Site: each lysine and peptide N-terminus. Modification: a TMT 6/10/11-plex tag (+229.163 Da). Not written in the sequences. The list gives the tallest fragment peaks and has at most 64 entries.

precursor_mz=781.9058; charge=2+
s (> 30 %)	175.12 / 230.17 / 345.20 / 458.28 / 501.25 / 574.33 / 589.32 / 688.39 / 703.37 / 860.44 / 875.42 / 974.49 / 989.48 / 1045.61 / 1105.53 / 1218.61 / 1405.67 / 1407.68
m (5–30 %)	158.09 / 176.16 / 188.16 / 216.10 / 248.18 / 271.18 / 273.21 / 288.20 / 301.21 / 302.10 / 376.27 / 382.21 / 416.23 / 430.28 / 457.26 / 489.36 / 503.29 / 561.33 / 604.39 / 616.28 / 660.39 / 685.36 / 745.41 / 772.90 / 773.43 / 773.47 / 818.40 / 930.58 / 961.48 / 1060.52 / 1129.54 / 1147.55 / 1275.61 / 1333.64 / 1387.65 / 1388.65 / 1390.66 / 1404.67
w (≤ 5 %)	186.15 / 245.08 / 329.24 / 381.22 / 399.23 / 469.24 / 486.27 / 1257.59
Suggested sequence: DLMVGDEASQLR
Confidence: firm
Alternative assignments: none close
Modified residues: only the fixed ones; Formula: C62[13C]4H112N17[15N]O23S; Calculated monoisotopic mass: 1561.7973 Da; Error: -0.2 ppm; Explained intensity: 70%; Protein's organism: Drosophila melanogaster; Observed mass: 1561.797 Da
Annotation:
y1-NH3	158.09
y1	175.12
int(SQ)	216.10
tag ion	230.17
int(DE)	245.08
y2-NH3	271.18
y2	288.20
int(GDE)	302.10
b1	345.20
y3-NH3	399.23
a2	430.28
b2	458.28
y4-NH3	486.27
y4	503.29
a3	561.33
y5	574.33
b3	589.32
a4	660.39
y6-H2O	685.36
b4	688.39
y6	703.37
b5	745.41
prec-H2O(2+)	772.90
y7	818.40
b6	860.44
y8	875.42
a7	961.48
y9	974.49
b7	989.48
b8	1060.52
y10	1105.53
b9-H2O	1129.54
b9	1147.55
y11	1218.61
b10-H2O	1257.59
b10	1275.61

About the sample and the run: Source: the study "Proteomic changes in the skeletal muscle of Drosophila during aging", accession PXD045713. Species: Drosophila melanogaster. Recorded for this sample: run type: fraction series; strain: w1118; material: thorax (skeletal muscle), male; mixed conditions: age 1 week and 8 weeks; fraction: 5. Digest: trypsin. Instrument: Orbitrap Fusion (fragmentation by HCD).